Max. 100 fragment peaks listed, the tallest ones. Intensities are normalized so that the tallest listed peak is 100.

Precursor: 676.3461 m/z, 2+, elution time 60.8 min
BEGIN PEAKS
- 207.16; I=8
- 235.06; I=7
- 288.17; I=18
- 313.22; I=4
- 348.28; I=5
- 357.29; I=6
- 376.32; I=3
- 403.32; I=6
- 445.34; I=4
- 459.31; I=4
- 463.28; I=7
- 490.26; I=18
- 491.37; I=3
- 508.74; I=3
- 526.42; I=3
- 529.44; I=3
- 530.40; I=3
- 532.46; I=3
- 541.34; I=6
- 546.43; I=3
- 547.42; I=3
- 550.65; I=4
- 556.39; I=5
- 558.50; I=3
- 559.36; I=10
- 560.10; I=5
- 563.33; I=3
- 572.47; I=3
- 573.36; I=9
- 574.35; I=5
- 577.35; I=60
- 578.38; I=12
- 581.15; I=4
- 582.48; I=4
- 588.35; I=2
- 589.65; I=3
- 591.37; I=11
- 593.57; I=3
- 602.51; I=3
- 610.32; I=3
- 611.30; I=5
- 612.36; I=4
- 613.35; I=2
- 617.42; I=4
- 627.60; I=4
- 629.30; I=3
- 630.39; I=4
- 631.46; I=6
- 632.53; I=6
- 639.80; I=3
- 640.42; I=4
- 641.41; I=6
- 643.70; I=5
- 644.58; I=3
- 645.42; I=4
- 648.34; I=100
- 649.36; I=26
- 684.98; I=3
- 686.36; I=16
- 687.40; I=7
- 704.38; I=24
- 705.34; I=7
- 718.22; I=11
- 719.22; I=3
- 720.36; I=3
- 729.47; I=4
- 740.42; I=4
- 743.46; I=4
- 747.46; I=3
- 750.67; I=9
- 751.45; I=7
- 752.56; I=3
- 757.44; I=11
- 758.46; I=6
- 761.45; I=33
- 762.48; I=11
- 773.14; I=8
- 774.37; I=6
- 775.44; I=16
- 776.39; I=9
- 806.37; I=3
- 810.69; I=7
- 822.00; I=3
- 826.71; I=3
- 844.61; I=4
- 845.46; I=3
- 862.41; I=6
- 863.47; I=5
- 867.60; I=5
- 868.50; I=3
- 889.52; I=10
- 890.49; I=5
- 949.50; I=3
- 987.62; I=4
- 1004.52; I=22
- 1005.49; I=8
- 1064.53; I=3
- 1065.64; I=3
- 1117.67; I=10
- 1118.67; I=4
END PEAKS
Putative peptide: SFLDQIASSDLR
Confidence: 99%
Runners-up: n/a
PTMs: none
Chemical formula: C58H94N16O21
Theoretical neutral mass: 1350.6779 Da
Intensity explained: 65%
Backbone bonds with an ion: 9 of 11
Neutral mass: 1350.678 Da
Peak assignments: a2 (207.16), b2 (235.06), y2 (288.17), b3 (348.28), y3 (403.32), b4 (463.28), y4 (490.26), y4 iso1 (491.37), y5-18 or y10^2 (559.36), a5 (563.33), b5-18 (573.36), y5 (577.35), y5 iso1 (578.38), b5 (591.37), y6-18 (630.39), y6 (648.34), y6 iso1 (649.36), b6-18 (686.36), b6 (704.38), b6 iso1 (705.34), y7-18 (743.46), b7-18 (757.44), y7 (761.45), y7 iso1 (762.48), b7 (775.44), b7 iso1 (776.39), b8 (862.41), y8 (889.52), y8 iso1 (890.49), b9 (949.50), y9 (1004.52), y9 iso1 (1005.49), b10 (1064.53), y10 (1117.67), y10 iso1 (1118.67)

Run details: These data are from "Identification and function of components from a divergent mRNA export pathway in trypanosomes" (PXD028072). Species sampled: Trypanosoma cruzi Dm28c. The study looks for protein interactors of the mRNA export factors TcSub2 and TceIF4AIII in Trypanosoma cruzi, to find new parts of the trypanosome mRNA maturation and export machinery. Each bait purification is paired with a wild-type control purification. Recorded for this sample: strain: Dm28c; genotype: wild type. The digesting enzyme was trypsin. The mass spectrometer used for acquisition was LTQ Orbitrap XL ETD. Fragment masses are of low resolution, good to about 0.5 m/z.